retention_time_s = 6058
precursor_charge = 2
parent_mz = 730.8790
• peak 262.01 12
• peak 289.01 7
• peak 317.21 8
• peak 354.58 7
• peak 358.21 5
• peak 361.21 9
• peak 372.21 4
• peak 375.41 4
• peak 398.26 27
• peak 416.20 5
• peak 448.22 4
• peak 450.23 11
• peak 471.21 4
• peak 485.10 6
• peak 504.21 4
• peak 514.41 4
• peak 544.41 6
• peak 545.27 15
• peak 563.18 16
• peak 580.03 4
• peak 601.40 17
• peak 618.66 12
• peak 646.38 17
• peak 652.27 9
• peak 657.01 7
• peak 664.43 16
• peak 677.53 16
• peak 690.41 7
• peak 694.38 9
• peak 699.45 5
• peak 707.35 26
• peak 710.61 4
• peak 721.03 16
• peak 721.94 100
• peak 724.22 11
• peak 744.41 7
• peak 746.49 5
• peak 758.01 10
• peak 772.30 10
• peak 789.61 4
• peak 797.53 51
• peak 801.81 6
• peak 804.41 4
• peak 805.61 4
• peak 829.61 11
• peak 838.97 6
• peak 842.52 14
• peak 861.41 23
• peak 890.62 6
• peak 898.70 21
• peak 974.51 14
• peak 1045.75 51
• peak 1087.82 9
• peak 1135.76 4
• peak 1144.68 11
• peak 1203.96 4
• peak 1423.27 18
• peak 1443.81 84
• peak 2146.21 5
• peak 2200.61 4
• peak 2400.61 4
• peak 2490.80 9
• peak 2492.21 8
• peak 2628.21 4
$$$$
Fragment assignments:
262.01 → y2
317.21 → b3
358.21 → y3-NH3
375.41 → y3
398.26 → b4-H2O
416.20 → b4
450.23 → y8++
504.21 → y4
514.41 → y9-H2O++
545.27 → b5-H2O
563.18 → b5
601.40 → y5
646.38 → b6-H2O
664.43 → b6
721.94 → precursor-H2O++
744.41 → b7-NH3
797.53 → y7
842.52 → b8-H2O
898.70 → y8
1045.75 → y9
1144.68 → y10
Proposed peptide: SQTVFTPVPEIDK
Probability correct: 0.99
Lower-ranked matches: none in contention
Modifications: none; Molecular formula: C66H105N15O22; Calculated monoisotopic mass: 1459.7559 Da; Error: -8.5 ppm; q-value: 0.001; Protein's organism: Desulfonema limicola; Measured neutral mass: 1459.743 Da

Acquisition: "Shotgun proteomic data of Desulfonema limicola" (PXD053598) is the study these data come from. Biological source: Desulfonema limicola str. Jadebusen. Sample conditions: strain: Jadebusen; material: cells; extract: whole-cell urea/thiourea lysate, tryptic in-solution digest (shotgun). The digesting enzyme was trypsin. For these measurements the instrument was Bruker Daltonics amaZon series. Fragments were measured at unit resolution, so match them within 0.5 m/z.